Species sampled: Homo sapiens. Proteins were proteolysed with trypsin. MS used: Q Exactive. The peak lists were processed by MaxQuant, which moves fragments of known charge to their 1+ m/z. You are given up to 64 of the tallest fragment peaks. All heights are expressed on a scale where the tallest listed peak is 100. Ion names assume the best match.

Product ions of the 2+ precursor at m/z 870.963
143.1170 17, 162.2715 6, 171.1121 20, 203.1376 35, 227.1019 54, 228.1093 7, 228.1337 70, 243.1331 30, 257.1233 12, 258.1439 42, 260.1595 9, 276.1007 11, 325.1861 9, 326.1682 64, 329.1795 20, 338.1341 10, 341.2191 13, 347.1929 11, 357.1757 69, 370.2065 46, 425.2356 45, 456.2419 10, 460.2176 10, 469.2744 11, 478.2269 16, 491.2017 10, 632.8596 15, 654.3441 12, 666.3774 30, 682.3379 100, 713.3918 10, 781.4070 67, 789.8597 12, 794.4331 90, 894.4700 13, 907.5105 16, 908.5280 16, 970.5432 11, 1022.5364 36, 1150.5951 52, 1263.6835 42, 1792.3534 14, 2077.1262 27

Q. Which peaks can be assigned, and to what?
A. 203.1376: y2, 260.1595: y3, 347.1929: y4, 478.2269: y5, 228.1337: b3, 357.1757: b4, 682.3379: b7, 781.4070: b8, 1022.5364: b10, 1150.5951: b11, 1263.6835: b12, 329.1795: y4-H2O, 460.2176: y5-H2O, 654.3441: a7, 143.1170: GL-CO internal, 171.1121: GL internal, 227.1019: EP internal, 243.1331: LE internal, 257.1233: QQ internal, 258.1439: SGL internal, 276.1007: MSG internal, 326.1682: PEV internal, 341.2191: VLQ internal, 370.2065: LQQ internal, 425.2356: PEVV internal, 469.2744: VLQQ internal, 666.3774: PEVVLQ internal

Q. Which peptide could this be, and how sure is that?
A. {"GGLEPEVVLQQLMSGLA": "confident"}